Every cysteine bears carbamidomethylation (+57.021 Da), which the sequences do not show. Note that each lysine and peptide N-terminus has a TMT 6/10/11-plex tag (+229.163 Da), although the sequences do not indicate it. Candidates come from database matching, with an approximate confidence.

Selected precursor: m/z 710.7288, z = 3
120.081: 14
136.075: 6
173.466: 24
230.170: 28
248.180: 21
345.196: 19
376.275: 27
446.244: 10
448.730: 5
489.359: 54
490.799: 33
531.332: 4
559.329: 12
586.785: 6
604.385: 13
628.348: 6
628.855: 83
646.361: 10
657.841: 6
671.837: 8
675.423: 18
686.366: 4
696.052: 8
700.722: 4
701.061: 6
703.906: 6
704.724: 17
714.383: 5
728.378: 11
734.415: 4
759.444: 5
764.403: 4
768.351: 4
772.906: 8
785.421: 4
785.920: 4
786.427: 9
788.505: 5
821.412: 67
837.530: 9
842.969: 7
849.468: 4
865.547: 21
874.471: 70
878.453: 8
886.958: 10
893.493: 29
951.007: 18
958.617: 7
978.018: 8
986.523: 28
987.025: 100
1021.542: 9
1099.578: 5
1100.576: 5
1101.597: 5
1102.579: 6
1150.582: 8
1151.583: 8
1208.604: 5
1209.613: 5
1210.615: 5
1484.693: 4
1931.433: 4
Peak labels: 376.275 y1 | 489.359 y2 | 604.385 y3 | 675.423 y4 | 788.505 y5 | 958.617 y7 | 628.855 y9 2+ | 686.366 y10 2+ | 786.427 y12 2+ | 842.969 y13 2+ | 893.493 y14 2+ | 345.196 b1 | 446.244 b2 | 559.329 b3 | 646.361 b4 | 759.444 b5 | 874.471 b6 | 1021.542 b7 | 628.348 b4-H2O | 531.332 a3 | 704.724 precursor-H2O 3+ | 120.081 Imm-F | 230.170 intact tag
Possible sequences:
1) DTISLDFEGLIADIK with a sodium ion in place of a proton (+21.982 Da) (unlocalised) (strong)
Taxon: Chaetomium thermophilum

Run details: Source organism: Thermochaetoides thermophila. Sample details: strain: CGMCC 3.17990; material: mycelium; medium: CCM medium; time: 3 days growth; temperature: 30, 50 and 55 °C mixed in one TMT set; fraction: 18. Protease for the digest: trypsin. Instrument = Q Exactive Plus; fragmentation = HCD.